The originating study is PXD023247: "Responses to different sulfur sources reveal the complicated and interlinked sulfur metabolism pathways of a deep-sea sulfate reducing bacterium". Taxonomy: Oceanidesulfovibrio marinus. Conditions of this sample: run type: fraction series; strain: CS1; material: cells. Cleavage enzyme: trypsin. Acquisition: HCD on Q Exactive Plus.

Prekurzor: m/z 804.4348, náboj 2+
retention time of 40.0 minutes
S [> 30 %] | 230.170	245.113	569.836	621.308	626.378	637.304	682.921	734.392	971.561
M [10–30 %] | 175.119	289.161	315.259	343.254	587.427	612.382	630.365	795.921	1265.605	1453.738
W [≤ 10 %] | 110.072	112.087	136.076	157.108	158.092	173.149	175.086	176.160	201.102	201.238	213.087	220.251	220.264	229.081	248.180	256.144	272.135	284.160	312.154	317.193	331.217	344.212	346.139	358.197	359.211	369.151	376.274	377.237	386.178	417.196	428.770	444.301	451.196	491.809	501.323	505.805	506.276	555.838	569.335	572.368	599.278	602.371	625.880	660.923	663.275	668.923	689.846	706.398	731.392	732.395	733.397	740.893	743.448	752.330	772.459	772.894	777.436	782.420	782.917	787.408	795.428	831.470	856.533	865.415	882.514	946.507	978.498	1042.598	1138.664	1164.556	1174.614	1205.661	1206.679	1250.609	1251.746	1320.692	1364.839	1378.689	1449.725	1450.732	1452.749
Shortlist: {"(tmt)-LTGELLDAYNNR": 0.99}
Mods: a TMT 6/10/11-plex tag on the N-terminus; Elemental formula: C67[13C]4H115N18[15N]O23; Calculated monoisotopic mass: 1606.8518 Da; Error: +2.0 ppm; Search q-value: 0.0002; Protein match: Small ribosomal subunit protein uS7 (rpsG, A0A6P1ZH07); Residues: 120-131; Taxon: Oceanidesulfovibrio marinus; Residues whose order the peaks leave open: none
Fragment matches: y1 at 175.119; y2 at 289.161; y5 at 637.304; y6 at 752.330; y7 at 865.415; y8 at 978.498; y10 at 1164.556; y11 at 1265.605; b1 at 343.254; b2 at 444.301; b3 at 501.323; b4 at 630.365; b5 at 743.448; b6 at 856.533; b7 at 971.561; b8 at 1042.598; b9 at 1205.661; y1-H2O at 157.108; y1-NH3 at 158.092; y2-NH3 at 272.135; y3-NH3 at 386.178; a1 at 315.259; a4 at 602.371; precursor-H2O 2+ at 795.428; precursor-NH3 2+ at 795.921; immonium R-NH3 at 112.087; immonium Y at 136.076; cleaved tag at 230.170